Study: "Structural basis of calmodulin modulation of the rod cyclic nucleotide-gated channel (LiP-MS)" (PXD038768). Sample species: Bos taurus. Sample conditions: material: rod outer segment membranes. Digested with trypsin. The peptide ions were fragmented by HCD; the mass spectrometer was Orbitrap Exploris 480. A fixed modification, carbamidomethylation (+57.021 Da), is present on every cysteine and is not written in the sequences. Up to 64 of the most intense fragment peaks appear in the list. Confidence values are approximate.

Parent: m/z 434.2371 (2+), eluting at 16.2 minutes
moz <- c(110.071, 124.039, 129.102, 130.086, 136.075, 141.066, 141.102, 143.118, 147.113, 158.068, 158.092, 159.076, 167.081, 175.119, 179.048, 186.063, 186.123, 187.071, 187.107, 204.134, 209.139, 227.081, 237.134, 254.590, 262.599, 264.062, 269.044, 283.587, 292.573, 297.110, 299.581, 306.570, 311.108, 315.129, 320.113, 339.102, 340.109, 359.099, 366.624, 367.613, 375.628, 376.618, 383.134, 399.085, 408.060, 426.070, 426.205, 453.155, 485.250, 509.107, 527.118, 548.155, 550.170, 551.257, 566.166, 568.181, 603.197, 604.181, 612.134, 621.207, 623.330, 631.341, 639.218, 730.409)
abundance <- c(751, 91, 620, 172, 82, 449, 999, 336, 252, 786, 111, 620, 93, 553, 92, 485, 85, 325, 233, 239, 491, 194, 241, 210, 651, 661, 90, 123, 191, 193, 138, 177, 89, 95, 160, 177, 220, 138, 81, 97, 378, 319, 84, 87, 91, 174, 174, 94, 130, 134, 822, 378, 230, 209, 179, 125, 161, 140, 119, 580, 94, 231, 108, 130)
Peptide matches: {"HVAENLGK": "very strong, 99%"}
Elemental formula: C37H62N12O12
Monoisotopic mass: 866.4610 Da
Error: -1.6 ppm
Matched intensity: 22%
Bonds covered: 5 of 7
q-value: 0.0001
Residues whose order the peaks leave open: A3-N5
Peaks accounted for:
m/z 110.071: imm H
m/z 129.102: y1-H2O+
m/z 209.139: a2+
m/z 147.113: y1+
m/z 237.134: b2+
m/z 204.134: y2+
m/z 187.107: y2-NH3+
m/z 631.341: y6+
m/z 551.257: b5+
m/z 130.086: y1-NH3+
m/z 730.409: y7+
m/z 186.123: y2-H2O+